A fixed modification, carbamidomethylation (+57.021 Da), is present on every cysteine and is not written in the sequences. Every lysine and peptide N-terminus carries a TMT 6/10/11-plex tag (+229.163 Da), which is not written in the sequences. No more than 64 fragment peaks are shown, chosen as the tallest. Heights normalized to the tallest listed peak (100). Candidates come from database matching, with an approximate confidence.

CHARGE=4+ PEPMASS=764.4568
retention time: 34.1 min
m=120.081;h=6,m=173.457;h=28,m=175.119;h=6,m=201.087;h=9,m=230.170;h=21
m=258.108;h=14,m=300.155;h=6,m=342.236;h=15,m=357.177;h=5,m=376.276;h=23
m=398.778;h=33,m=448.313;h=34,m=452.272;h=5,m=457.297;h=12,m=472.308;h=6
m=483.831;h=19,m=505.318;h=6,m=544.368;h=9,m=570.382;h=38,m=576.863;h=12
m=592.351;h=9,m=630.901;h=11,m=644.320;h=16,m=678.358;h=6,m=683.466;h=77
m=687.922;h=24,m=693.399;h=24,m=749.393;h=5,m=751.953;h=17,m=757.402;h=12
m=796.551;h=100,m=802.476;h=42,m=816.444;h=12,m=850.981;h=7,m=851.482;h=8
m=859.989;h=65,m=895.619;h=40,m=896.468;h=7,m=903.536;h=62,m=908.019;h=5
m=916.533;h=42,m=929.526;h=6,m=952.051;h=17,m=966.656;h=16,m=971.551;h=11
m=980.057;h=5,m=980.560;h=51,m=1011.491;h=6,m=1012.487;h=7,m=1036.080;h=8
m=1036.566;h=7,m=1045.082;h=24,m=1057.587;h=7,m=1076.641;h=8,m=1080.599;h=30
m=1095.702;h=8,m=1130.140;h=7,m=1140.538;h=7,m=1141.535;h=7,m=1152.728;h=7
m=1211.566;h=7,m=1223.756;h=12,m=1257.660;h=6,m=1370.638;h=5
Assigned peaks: 376.28 [y(1) +K], 505.32 [y(2) +E], 592.35 [y(3) +S], 693.40 [y(4) +T], 903.54 [y(6) +PI], 452.27 [y(6)++], 630.90 [y(7)++ +K], 687.92 [y(8)++ +N], 751.95 [y(9)++ +Q], 802.48 [y(10)++ +T], 859.99 [y(11)++ +D], 916.53 [y(12)++ +I], 952.05 [y(13)++ +A], 980.56 [y(14)++ +G], 1045.08 [y(15)++ +E], 1080.60 [y(16)++ +A], 1130.14 [y(17)++ +V], 457.30 [b(2) +LN], 570.38 [b(3) +I], 683.47 [b(4) +I], 796.55 [b(5) +I], 895.62 [b(6) +V], 966.66 [b(7) +A], 1095.70 [b(8) +E], 1152.73 [b(9) +G], 1223.76 [b(10) +A], 1076.64 [b(16)++], 850.98 [y(11)-H2O++], 851.48 [y(11)-NH3++], 908.02 [y(12)-NH3++], 971.55 [y(14)-H2O++], 1036.08 [y(15)-H2O++], 1036.57 [y(15)-NH3++], 201.09 [int(AE)], 258.11 [int(AEG)], 300.16 [int(VAE)], 357.18 [int(VAEG)], 472.31 [int(NK)], 230.17 [cleaved tag]
Candidate sequences:
#1 LNIIIVAEGAIDTQNKPITSEK (confidence 0.99)
Modifications: only the fixed ones; Chemical formula: C128[13C]12H239N30[15N]3O41; Error: +1.2 ppm; Share of listed intensity explained: 76%; Protein's organism: Homo sapiens; Residues the ladder does not order: L1-N2, P17-I18

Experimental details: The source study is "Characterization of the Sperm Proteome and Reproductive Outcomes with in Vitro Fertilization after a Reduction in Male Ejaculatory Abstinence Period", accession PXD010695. The origin of the sample is Homo sapiens. The sample: material: sperm from semen; clinical group: normal. The protein sample was treated with trypsin for digestion. For these measurements the instrument was Orbitrap Fusion and fragmentation was done by HCD.